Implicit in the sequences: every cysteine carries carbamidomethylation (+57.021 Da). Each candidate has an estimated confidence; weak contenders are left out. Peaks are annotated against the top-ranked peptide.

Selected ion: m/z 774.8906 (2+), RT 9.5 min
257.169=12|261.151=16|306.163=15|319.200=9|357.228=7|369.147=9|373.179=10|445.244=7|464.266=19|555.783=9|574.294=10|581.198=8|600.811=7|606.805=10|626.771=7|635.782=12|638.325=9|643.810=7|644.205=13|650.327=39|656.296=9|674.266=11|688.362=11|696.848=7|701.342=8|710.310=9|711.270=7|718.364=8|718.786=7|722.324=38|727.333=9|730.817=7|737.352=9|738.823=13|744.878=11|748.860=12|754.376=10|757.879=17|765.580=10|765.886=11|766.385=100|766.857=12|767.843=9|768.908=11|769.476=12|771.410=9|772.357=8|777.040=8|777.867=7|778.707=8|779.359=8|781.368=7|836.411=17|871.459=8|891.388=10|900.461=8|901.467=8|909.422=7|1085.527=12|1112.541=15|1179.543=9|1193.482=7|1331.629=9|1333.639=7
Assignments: 766.385 -> precursor-NH3++ | 650.327 -> y6 | 464.266 -> y4 | 1085.527 -> b9 | 765.886 -> precursor-H2O++ | 891.388 -> y8-NH3 | 779.359 -> y7 | 357.228 -> a3 | 643.810 -> b11-NH3++ | 696.848 -> y12++
Possible sequences:
#1 REVQKEEGEAFAR, 0.90

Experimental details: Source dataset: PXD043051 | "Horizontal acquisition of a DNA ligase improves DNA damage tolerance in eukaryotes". The sample analysed here came from Adineta vaga. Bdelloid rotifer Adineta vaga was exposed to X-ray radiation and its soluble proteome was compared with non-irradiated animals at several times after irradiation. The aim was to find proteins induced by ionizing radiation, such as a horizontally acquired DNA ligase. Sample conditions: material: whole animal soluble protein extract. Protease for the digest: trypsin. MS instrument: timsTOF Pro.